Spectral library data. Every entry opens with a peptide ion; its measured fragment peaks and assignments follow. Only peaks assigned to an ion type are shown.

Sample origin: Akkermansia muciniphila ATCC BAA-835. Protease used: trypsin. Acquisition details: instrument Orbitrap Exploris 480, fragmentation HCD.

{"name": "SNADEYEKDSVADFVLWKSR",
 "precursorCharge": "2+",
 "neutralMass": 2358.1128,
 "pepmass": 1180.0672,
 "masses": [175.119, 202.083, 262.150, 388.147, 390.246, 499.177, 500.162, 517.190, 576.326, 652.255, 680.255, 689.413, 775.920, 788.476, 792.273, 809.292, 840.445, 921.968, 935.549, 977.494, 977.991, 986.493, 1044.015, 1044.510, 1050.574, 1052.414, 1079.528, 1121.623, 1139.451, 1171.066, 1171.565, 1220.667, 1221.680, 1238.526, 1307.703, 1422.741, 1424.570, 1550.818, 1679.885, 1842.960],
 "heights": [31, 17, 28, 17, 49, 8, 9, 25, 45, 10, 19, 44, 12, 18, 11, 19, 11, 23, 84, 9, 11, 28, 10, 23, 28, 38, 18, 58, 10, 45, 100, 15, 15, 10, 60, 62, 24, 44, 13, 8],
 "label": ["y1", "b2", "y2", "b4", "y3", "b5-H2O", "b5-NH3", "b5", "y4", "a6", "b6", "y5", "y13++", "y6", "b7-NH3", "b7", "y14++", "y15++", "y7", "y16-H2O++", "y16-NH3++", "y16++", "y17++", "y17++ 13C", "y8", "b9", "y18++", "y9", "b10", "parent-H2O++", "parent-NH3++", "y10", "y10 13C", "b11", "y11", "y12", "b13", "y13", "y14", "y15"]}
ID confidence: firm, 99%

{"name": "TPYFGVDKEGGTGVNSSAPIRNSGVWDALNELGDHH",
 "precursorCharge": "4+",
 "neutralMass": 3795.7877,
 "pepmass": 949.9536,
 "masses": [110.071, 136.076, 156.077, 159.092, 171.113, 199.108, 233.129, 261.123, 275.125, 293.136, 362.172, 465.184, 481.245, 509.240, 578.269, 645.286, 646.302, 653.795, 665.330, 695.835, 704.840, 707.312, 761.864, 780.359, 821.355, 931.452, 934.443, 945.452, 945.709, 945.956, 955.128, 1005.475, 1015.497, 1051.017, 1094.541, 1096.867, 1120.505, 1138.057, 1145.887, 1146.219, 1186.560, 1195.070, 1195.576, 1200.237, 1246.122, 1306.587, 1432.198],
 "heights": [30, 65, 53, 49, 50, 44, 13, 13, 33, 46, 57, 49, 18, 35, 50, 13, 19, 20, 19, 15, 19, 31, 22, 19, 100, 30, 39, 19, 48, 62, 17, 35, 55, 21, 41, 32, 29, 37, 27, 62, 23, 49, 92, 21, 50, 14, 16],
 "label": ["imm. H", "imm. Y", "y1", "imm. W", "a2", "b2", "int(PY-CO)", "int(PY)", "y2-H2O", "y2", "b3", "y4", "a4", "b4", "y5", "y11-NH3++", "b13-H2O++", "y11++", "b6", "b14-H2O++", "b14++", "y6", "b15++", "b7", "y7", "b27+++", "y8", "parent-H2O++++", "parent-H2O++++ 13C", "parent-H2O++++ 13C2", "b28+++", "y9", "y18++", "y19++", "y20++", "y32+++", "y10", "y21++", "y33+++", "y33+++ 13C", "y22-NH3++", "y22++", "y22++ 13C", "y34+++", "b25++", "y11", "b28++"]}
ID confidence: firm, 99%

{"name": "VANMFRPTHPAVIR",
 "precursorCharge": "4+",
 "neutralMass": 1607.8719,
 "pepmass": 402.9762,
 "masses": [104.053, 110.071, 120.081, 141.102, 143.118, 169.097, 171.113, 175.119, 186.087, 268.165, 278.184, 288.203, 387.271, 442.246, 445.764, 458.309, 480.263, 503.942, 523.813, 555.362, 597.349, 603.327, 662.869, 719.889, 890.520],
 "heights": [6, 44, 10, 7, 20, 8, 9, 27, 14, 5, 75, 5, 25, 5, 5, 44, 16, 31, 6, 100, 29, 29, 38, 16, 5],
 "label": ["imm. M", "imm. H", "imm. F", "int(PA-CO)", "a2", "int(PA)", "b2", "y1", "int(AN)", "int(PAV)", "y5++", "y2", "y3", "y11+++", "y8++", "y4", "y12+++", "y13+++", "y9++", "y5", "y10++", "int(PTHPAV)", "y11++", "y12++", "y8"]}
ID confidence: firm, 99%

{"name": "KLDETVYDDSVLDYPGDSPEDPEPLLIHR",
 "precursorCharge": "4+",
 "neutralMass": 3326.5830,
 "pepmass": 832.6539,
 "masses": [136.076, 175.119, 201.123, 227.103, 270.108, 312.179, 342.130, 357.140, 374.745, 425.262, 487.793, 538.347, 557.950, 558.283, 658.358, 686.373, 701.870, 748.484, 836.421, 849.435, 917.957, 964.463, 974.579, 1032.011, 1079.491, 1148.510, 1166.521, 1247.581, 1265.590, 1315.702, 1493.701],
 "heights": [44, 13, 8, 6, 8, 11, 8, 15, 16, 12, 7, 9, 9, 10, 13, 21, 9, 34, 100, 10, 20, 7, 65, 8, 8, 19, 18, 7, 17, 13, 11],
 "label": ["imm. Y", "y1", "int(TV)", "int(PE)", "int(PGD)", "y2", "int(PED)", "int(PGDS)", "y6++", "y3", "y8++", "y4", "y15+++", "y15+++ 13C", "y11++", "b6", "y12++", "y6", "y15++", "b7", "y16++", "b8", "y8", "y18++", "b9", "b10-H2O", "b10", "b11-H2O", "b11", "y11", "b13"]}
ID confidence: firm, 99%